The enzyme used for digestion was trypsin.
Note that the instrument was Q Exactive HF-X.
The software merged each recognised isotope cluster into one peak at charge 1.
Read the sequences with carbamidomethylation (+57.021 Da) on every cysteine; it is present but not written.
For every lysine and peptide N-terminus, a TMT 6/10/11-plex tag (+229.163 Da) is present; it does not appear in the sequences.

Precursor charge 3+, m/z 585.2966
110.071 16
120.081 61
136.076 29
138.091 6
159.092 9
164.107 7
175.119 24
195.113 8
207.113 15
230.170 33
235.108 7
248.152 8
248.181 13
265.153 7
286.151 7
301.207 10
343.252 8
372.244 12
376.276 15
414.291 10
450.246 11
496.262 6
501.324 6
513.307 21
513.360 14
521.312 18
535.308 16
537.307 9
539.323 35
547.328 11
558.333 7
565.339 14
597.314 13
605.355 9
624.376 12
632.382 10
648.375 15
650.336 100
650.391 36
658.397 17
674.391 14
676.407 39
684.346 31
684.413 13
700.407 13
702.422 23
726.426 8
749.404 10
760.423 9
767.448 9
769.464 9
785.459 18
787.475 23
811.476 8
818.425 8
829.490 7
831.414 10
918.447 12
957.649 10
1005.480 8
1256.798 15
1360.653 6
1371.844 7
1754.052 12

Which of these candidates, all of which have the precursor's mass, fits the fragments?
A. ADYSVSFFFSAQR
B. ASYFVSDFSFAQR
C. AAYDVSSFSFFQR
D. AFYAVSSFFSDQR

Option C: AAYDVSSFSFFQR. Matched b and y ion counts: 2 for A, 2 for B, 12 for C and 2 for D.

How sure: firm, 99%
Ions assigned:
  650.336 b4
  120.081 imm. F
  230.170 cleaved tag
  684.346 y5
  136.076 imm. Y
  175.119 y1
  535.308 b3
  597.314 y4
  372.244 b2
  918.447 y7
  450.246 y3
  831.414 y6
  749.404 b5
  301.207 b1
  1005.480 y8
  818.425 b6-H2O
  286.151 y2-NH3